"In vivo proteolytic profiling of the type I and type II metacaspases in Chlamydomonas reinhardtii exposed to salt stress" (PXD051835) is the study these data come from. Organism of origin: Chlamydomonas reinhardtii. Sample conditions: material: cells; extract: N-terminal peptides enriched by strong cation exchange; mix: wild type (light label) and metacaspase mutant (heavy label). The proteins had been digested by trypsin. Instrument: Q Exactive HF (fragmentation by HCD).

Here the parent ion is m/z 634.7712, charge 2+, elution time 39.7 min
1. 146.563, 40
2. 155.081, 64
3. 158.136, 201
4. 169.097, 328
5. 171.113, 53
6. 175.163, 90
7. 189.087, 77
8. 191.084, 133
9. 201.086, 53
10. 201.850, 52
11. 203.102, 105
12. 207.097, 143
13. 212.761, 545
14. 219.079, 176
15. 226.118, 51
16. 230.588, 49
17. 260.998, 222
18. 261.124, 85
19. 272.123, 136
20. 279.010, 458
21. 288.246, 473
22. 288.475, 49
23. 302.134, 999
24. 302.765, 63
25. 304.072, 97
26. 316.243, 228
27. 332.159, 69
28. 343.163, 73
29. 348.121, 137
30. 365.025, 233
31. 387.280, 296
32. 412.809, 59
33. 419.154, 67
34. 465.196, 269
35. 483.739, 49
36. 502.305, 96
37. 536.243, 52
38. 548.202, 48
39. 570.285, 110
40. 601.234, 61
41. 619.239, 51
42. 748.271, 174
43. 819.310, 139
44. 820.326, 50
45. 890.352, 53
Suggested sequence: M[Oxidation]AEAEAEAAATTS - almost certain, 99%
Precursor mass error: +3.2 ppm | Matched intensity: 19% | Cleavages seen: 9 of 12 | Source protein: Uncharacterized protein (CHLRE_08g378100v5, A8IZA6) | Protein positions: 146-158 | Precursor neutral mass: 1267.528 Da | Stretches of unproven order: M1-A2, A10-T11, T12-S13
Assigned peaks: 207.097 (y_2), 219.079 (b_2), 348.121 (b_3), 419.154 (b_4), 548.202 (b_5), 619.239 (b_6), 748.271 (b_7), 819.310 (b_8), 890.352 (b_9), 189.087 (y_2-H2O), 155.081 (b_2-CH4SO), 601.234 (b_6-H2O), 191.084 (a_2)